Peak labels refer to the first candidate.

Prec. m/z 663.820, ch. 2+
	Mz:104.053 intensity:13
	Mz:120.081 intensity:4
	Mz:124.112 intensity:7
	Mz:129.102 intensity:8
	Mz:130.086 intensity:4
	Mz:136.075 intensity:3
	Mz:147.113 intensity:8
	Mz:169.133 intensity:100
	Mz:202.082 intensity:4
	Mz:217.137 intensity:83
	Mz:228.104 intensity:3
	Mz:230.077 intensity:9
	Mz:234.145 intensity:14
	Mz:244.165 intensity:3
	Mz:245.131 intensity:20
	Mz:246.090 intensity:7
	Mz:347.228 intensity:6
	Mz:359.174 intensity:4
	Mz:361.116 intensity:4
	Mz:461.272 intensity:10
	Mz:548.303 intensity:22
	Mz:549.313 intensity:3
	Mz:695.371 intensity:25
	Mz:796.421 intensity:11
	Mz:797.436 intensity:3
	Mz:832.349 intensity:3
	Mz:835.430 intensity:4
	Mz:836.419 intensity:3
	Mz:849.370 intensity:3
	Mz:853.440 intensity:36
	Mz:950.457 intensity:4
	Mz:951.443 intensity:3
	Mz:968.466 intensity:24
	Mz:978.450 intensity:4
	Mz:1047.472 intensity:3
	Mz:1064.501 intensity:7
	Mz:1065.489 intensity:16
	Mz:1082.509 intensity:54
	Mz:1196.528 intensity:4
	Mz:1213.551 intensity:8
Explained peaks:
y1	147.113
y2	234.145
y3	347.228
y4	461.272
y5	548.303
y6	695.371
y7	796.421
y8	853.440
y9	968.466
y10	1082.509
y11	1213.551
b2	245.131
b3	359.174
y1-H2O	129.102
y1-NH3	130.086
y8-H2O	835.430
y8-NH3	836.419
y9-H2O	950.457
y9-NH3	951.443
y10-H2O	1064.501
y10-NH3	1065.489
y11-NH3	1196.528
a2	217.137
internal SN	202.082
internal ND	230.077
internal MN	246.090
internal MND	361.116
imm. M	104.053
imm. F	120.081
Proposed sequence: LMNDGTFSNLSK
Posterior probability: 99%
Formula: C56H91N15O20S
Cleavages seen: 11 of 11
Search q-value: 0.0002
Residues the ladder does not order: none

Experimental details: Sample: Segatella baroniae B14. Protein extraction, SDS-PAGE, in-gel tryptic digest, STAGE tips; nano-LC (C18, 110 min gradient) on Q Exactive HF-X, label-free quantification with MaxQuant. Experimental condition: strain: B14; material: cells; medium: M2-B. The digestion used trypsin. Fragmentation type: HCD.